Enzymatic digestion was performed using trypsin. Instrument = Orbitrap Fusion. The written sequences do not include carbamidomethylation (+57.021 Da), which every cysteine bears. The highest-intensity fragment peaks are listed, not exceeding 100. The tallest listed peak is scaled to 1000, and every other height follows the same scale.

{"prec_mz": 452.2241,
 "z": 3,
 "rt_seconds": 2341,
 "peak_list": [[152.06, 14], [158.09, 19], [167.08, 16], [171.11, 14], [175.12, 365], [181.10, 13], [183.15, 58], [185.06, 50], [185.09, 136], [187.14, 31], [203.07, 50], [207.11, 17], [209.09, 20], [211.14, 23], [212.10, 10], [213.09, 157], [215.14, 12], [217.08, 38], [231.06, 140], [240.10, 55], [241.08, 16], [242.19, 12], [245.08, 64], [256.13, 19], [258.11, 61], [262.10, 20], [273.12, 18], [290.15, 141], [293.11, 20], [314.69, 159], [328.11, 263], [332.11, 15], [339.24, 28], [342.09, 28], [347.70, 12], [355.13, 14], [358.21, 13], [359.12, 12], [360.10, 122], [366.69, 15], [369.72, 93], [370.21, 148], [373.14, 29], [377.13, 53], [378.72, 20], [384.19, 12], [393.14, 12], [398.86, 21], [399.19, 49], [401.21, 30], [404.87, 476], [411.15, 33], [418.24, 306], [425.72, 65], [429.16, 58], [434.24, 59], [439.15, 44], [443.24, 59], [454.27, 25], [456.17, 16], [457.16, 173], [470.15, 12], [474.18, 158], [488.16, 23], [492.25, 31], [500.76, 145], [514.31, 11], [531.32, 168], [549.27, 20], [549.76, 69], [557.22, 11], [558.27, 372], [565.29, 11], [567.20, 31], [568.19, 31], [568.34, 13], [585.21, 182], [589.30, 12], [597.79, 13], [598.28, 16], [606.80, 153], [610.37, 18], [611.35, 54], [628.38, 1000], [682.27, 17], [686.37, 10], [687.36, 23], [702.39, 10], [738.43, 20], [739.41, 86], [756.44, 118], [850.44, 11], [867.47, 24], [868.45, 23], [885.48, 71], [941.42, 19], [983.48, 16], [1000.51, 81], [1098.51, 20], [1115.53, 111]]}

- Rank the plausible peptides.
  AAPDDEQPLKDR [secure]

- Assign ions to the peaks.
  y1-NH3 158.09, y1 175.12, internal PL-CO 183.15, internal PD-CO 185.09, internal DD-CO 203.07, internal PL 211.14, internal PD 213.09, internal DE-CO 217.08, internal DD 231.06, internal EQ-H2O 240.10, internal LK 242.19, internal DE 245.08, internal EQ 258.11, y2-NH3 273.12, y2 290.15, y5++ 314.69, internal PDD 328.11, internal PLK 339.24, internal DDE-H2O 342.09, internal DEQ-H2O 355.13, internal DDE 360.10, y6-H2O++ 369.72, y6-NH3++ 370.21, internal DEQ 373.14, y6++ 378.72, y3-NH3 401.21, y10+++ 404.87, y3 418.24, y7-H2O++ 434.24, y7++ 443.24, internal PLKD 454.27, internal PDDE 457.16, internal DDEQ 488.16, y8-NH3++ 492.25, y8++ 500.76, y4 531.32, y9-H2O++ 549.27, y9-NH3++ 549.76, y9++ 558.27, internal PDDEQ 585.21, y10-H2O++ 597.79, y10-NH3++ 598.28, y10++ 606.80, y5-H2O 610.37, y5-NH3 611.35, y5 628.38, internal PDDEQP 682.27, y6-H2O 738.43, y6-NH3 739.41, y6 756.44, y7-H2O 867.47, y7-NH3 868.45, y7 885.48, y8-NH3 983.48, y8 1000.51, y9-NH3 1098.51, y9 1115.53